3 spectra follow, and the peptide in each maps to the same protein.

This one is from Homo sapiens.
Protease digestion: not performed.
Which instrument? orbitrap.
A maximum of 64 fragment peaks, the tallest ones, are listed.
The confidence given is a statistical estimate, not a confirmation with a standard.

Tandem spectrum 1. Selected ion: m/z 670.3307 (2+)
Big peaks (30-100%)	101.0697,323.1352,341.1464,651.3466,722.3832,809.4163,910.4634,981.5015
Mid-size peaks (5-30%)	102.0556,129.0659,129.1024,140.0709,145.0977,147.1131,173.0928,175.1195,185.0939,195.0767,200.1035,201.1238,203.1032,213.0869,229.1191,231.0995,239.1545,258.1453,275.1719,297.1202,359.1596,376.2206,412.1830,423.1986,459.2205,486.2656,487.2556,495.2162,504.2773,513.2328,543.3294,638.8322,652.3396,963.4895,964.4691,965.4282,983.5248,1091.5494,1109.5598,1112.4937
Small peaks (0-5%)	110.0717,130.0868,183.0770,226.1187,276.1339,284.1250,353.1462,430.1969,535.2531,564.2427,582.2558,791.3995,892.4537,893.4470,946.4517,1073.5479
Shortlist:
1. ETQATSAFQTQK (very strong, 99%)
Assignments:
  147.11 y_1
  275.17 y_2
  376.22 y_3
  504.28 y_4
  651.35 y_5
  722.38 y_6
  809.42 y_7
  910.46 y_8
  981.50 y_9
  1109.56 y_10
  231.10 b_2
  359.16 b_3
  430.20 b_4
  129.10 y_1-H2O
  130.09 y_1-NH3
  258.15 y_2-NH3
  486.27 y_4-H2O
  487.26 y_4-NH3
  791.40 y_7-H2O
  892.45 y_8-H2O
  963.49 y_9-H2O
  964.47 y_9-NH3
  1091.55 y_10-H2O
  213.09 b_2-H2O
  341.15 b_3-H2O
  412.18 b_4-H2O
  513.23 b_5-H2O
  102.06 a_1
  203.10 a_2
  145.10 int AT-CO
  173.09 int AT
  200.10 int QA
  276.13 int FQ
  101.07 immonium Q

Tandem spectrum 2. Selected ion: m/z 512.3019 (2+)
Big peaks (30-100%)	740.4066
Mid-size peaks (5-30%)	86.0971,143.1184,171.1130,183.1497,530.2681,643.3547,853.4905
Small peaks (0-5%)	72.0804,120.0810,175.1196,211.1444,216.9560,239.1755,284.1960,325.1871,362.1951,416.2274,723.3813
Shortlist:
1. AVIPINGSPR (very strong, 99%)
Assignments:
  175.12 y_1
  416.23 y_4
  530.27 y_5
  643.35 y_6
  740.41 y_7
  853.49 y_8
  171.11 b_2
  284.20 b_3
  723.38 y_7-NH3
  362.20 y_7-NH3++
  143.12 a_2
  183.15 int IP-CO
  211.14 int IP
  325.19 int PIN
  72.08 immonium V
  86.10 immonium L/I

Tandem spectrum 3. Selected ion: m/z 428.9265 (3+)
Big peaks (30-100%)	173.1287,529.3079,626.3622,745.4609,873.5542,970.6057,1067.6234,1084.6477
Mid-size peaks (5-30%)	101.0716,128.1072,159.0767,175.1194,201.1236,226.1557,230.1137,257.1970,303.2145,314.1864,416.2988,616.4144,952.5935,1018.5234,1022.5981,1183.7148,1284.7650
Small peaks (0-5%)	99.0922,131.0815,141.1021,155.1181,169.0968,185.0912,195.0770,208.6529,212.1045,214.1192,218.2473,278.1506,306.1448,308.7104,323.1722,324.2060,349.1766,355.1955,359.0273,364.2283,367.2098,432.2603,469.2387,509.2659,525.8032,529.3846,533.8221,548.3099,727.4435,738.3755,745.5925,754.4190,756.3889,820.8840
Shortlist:
1. TVNPKESILKR (very strong, 99%)
Assignments:
  175.12 y_1
  303.21 y_2
  416.30 y_3
  208.65 y_3++
  529.38 y_4
  616.41 y_5
  308.71 y_5++
  745.46 y_6
  873.55 y_7
  970.61 y_8
  324.21 y_8+++
  1084.65 y_9
  1183.71 y_10
  201.12 b_2
  756.39 b_7
  727.44 y_6-H2O
  364.23 y_6-H2O++
  952.59 y_8-H2O
  1067.62 y_9-NH3
  533.82 y_9-H2O++
  738.38 b_7-H2O
  173.13 a_2
  1284.77 precursor
  212.10 int NP
  214.12 int VN
  226.16 int PK
  355.20 int PKE
  469.24 int NPKE

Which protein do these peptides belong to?
Retinoblastoma-associated protein (RB1, P06400).

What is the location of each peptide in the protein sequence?
AVIPINGSPR (242-251), TVNPKESILKR (408-418), ETQATSAFQTQK (629-640).

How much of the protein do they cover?
33 of 928 residues covered (4%).